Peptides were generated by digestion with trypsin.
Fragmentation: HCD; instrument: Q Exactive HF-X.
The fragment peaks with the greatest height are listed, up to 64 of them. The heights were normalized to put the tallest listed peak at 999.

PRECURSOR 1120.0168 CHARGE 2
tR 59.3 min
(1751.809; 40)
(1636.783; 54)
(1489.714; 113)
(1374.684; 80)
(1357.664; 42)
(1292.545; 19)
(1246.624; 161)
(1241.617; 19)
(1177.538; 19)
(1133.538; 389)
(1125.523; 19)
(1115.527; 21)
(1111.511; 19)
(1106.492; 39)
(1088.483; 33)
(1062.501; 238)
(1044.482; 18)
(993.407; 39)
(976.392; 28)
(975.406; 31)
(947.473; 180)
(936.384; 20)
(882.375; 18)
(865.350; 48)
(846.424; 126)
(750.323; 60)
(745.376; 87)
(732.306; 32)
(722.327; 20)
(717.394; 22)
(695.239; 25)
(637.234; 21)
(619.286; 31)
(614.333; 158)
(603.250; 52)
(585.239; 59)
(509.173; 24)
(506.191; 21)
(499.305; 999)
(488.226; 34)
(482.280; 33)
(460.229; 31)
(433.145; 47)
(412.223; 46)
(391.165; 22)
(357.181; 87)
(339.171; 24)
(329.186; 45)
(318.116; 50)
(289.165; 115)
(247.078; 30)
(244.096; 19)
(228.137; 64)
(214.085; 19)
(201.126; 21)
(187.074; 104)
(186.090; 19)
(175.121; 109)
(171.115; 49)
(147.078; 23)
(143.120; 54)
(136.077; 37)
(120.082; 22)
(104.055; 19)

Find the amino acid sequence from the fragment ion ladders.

The precursor has m/z 1120.0168 and charge 2+, which gives a neutral mass of 2238.019 Da.

y fragments, read from the C-terminus, starting with one water and one proton (19.018):
y1 175.121: +156.103 = R
y2 289.165: +114.044 = N
y4 499.305: +210.140 = tentatively L/I + P, order unknown
y5 614.333: +115.028 = D
y6 745.376: +131.043 = M
y7 846.424: +101.048 = T
y8 947.473: +101.049 = T
y9 1062.501: +115.028 = D
y10 1133.538: +71.037 = A
y11 1246.624: +113.086 = L/I
y12 1374.684: +128.060 = Q
y13 1489.714: +115.030 = D
y14 1636.783: +147.069 = F
y15 1751.809: +115.026 = D
The last y ion falls 487.22 short of MH+, which corresponds to a gap of unknown composition

The b series goes from the N-terminus, and its starting value is a proton (1.007):
b2 171.115: +170.108 = tentatively A + V, or G + L/I, order unknown
b3 228.137: +57.022 = G
b4 357.181: +129.044 = E
b5 488.226: +131.045 = M
b6 603.250: +115.024 = D
b7 750.323: +147.073 = F
b8 865.350: +115.027 = D
b9 993.407: +128.057 = Q
b10 1106.492: +113.085 = L/I
b11 1177.538: +71.046 = A

From these steps alone: <170.108>GEMDFDQLADTTMD<210.140>NR. I and L are not distinguished.

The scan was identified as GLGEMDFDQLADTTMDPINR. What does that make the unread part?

170.108 = GL (calculated 170.106)
210.140 = PI (calculated 210.137)
The whole peptide comes to 2237.993 Da, against 2238.019 measured.

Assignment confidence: very high
Peak identities: 104.055 -> immonium M, 120.082 -> immonium F, 143.120 -> a2, 171.115 -> b2, 175.121 -> y1, 187.074 -> int(GE), 228.137 -> b3, 244.096 -> int(DQ), 247.078 -> int(MD), 289.165 -> y2, 318.116 -> int(GEM), 329.186 -> a4, 339.171 -> b4-H2O, 357.181 -> b4, 391.165 -> int(FDQ), 433.145 -> int(GEMD), 460.229 -> a5, 482.280 -> y4-NH3, 488.226 -> b5, 499.305 -> y4, 506.191 -> int(DFDQ), 509.173 -> int(MDFD), 585.239 -> b6-H2O, 603.250 -> b6, 614.333 -> y5, 722.327 -> a7, 732.306 -> b7-H2O, 745.376 -> y6, 750.323 -> b7, 846.424 -> y7, 865.350 -> b8, 947.473 -> y8, 975.406 -> b9-H2O, 976.392 -> b9-NH3, 993.407 -> b9, 1044.482 -> y9-H2O, 1062.501 -> y9, 1088.483 -> b10-H2O, 1106.492 -> b10, 1111.511 -> precursor-NH3^2, 1115.527 -> y10-H2O, 1133.538 -> y10, 1177.538 -> b11, 1246.624 -> y11, 1357.664 -> y12-NH3, 1374.684 -> y12, 1489.714 -> y13, 1636.783 -> y14, 1751.809 -> y15